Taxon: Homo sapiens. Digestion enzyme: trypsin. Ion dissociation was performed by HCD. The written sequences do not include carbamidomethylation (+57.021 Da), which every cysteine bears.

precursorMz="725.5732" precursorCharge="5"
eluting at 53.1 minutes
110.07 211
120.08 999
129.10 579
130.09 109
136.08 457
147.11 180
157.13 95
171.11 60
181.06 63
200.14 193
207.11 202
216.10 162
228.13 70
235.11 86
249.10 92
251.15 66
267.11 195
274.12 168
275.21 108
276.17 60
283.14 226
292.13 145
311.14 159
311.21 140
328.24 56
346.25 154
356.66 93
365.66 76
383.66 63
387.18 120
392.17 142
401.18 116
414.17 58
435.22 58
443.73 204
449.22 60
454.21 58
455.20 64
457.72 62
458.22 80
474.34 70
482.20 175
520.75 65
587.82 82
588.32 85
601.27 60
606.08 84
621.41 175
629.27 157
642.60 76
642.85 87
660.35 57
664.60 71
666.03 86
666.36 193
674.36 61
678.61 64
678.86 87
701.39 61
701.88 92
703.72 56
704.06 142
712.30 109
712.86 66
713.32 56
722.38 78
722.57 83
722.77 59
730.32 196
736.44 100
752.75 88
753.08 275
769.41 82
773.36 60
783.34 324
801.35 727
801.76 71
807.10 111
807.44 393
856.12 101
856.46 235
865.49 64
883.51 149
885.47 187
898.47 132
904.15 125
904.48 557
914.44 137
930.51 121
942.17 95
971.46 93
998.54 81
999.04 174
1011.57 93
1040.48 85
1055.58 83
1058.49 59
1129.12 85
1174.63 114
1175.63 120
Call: SQEHFTALGSFYFLHESLKNIYQFDFKAKK
Conf.: high
Mods: none
Chemical formula: C172H247N41O46
Precursor mass error: +1.3 ppm
Explained intensity: 68%
Protein match: Inositol polyphosphate-5-phosphatase A (INPP5A, Q14642)
Protein positions: 97-126
Protein's organism: Homo sapiens
Precursor neutral mass: 3622.830 Da
Residues the ladder does not order: S1-Q2, E3-H4, H15-E16, S17-K19, N20-I21
Peaks accounted for:
Imm-H 110.07
Imm-F 120.08
y(1)-H2O 129.10
y(1)-NH3 130.09
Imm-Y 136.08
y(1) 147.11
int(LG) 171.11
int(KA) 200.14
int(SF-CO) 207.11
b(2) 216.10
int(NI) 228.13
int(SF) 235.11
int(EH-H2O) 249.10
int(LH) 251.15
int(EH) 267.11
y(2) 275.21
int(FK) 276.17
int(FY-CO) 283.14
int(YQ) 292.13
int(FY) 311.14
y(5)^2+ 311.21
y(3)-H2O 328.24
y(3) 346.25
b(6)-H2O^2+ 356.66
b(6)^2+ 365.66
b(7)-H2O^2+ 392.17
b(7)^2+ 401.18
int(EHF) 414.17
a(4) 454.21
int(GSFY) 455.20
b(8)^2+ 457.72
y(4) 474.34
b(4) 482.20
b(10)-H2O^2+ 520.75
y(9)^2+ 587.82
y(9)^2+ M+1 588.32
y(5) 621.41
b(5) 629.27
y(16)^3+ 666.03
y(16)^3+ M+1 666.36
y(11)^2+ 701.39
y(17)^3+ 703.72
b(6)-H2O 712.30
b(6) 730.32
y(6) 736.44
y(18)^3+ 752.75
a(7) 773.36
b(7)-H2O 783.34
b(7) 801.35
y(19)^3+ 807.10
y(14)^2+ 865.49
y(7) 883.51
y(22)^3+ 904.15
b(8) 914.44
b(9) 971.46
y(16)^2+ 998.54
y(16)^2+ M+1 999.04
y(8) 1011.57
b(10)-H2O 1040.48
b(10) 1058.49
y(9) 1174.63
y(9) M+1 1175.63